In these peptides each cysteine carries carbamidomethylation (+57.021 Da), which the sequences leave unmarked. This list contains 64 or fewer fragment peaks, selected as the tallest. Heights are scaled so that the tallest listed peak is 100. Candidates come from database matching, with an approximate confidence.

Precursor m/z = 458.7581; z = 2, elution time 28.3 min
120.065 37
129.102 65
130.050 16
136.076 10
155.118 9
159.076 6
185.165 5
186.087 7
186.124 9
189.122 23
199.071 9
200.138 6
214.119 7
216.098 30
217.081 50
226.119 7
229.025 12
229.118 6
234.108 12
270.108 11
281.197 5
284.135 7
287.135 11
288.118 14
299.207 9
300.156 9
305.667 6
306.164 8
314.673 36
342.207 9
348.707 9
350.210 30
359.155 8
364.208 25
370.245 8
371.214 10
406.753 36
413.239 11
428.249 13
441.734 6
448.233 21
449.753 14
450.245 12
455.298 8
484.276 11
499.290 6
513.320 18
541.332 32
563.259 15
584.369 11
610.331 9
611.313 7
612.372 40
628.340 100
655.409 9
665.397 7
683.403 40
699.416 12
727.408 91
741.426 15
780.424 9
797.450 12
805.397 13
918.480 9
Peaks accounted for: 120.065 -> y1; 200.138 -> b2; 216.098 -> y2-H2O; 217.081 -> y2-NH3; 234.108 -> y2; 281.197 -> b3-H2O; 287.135 -> y3-H2O; 288.118 -> y3-NH3; 299.207 -> b3; 300.156 -> AVE internal; 342.207 -> b7++; 359.155 -> y4-NH3; 413.239 -> AVEL internal; 428.249 -> b4; 449.753 -> precursor-H2O++; 450.245 -> precursor-NH3++; 541.332 -> b5; 612.372 -> b6; 655.409 -> a7; 665.397 -> b7-H2O; 683.403 -> b7; 780.424 -> b8-NH3; 797.450 -> b8
Rank 1: KAVELAANT
Conf.: 99%
PTMs: none; Elemental formula: C39H69N11O14; Monoisotopic mass: 915.5025 Da; Cleavages seen: 7 of 8; Protein: Transketolase (TKT, P29401); Order taken from the database: K1-A2
Likely interfering peptide: KNVLINKDIRC, 3+, precursor 458.26. Ions: 448.233 -> y3; 455.298 -> b4; 563.259 -> y4; 805.397 -> y6; 918.480 -> y7

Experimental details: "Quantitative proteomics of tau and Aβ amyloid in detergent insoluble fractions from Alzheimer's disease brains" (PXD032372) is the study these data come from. The material is from Homo sapiens. Sample details: material: frontal cortex; clinical group: Alzheimer's disease. Enzyme used for proteolysis: Lys-N. Spectra from Orbitrap Eclipse, fragmentation method HCD.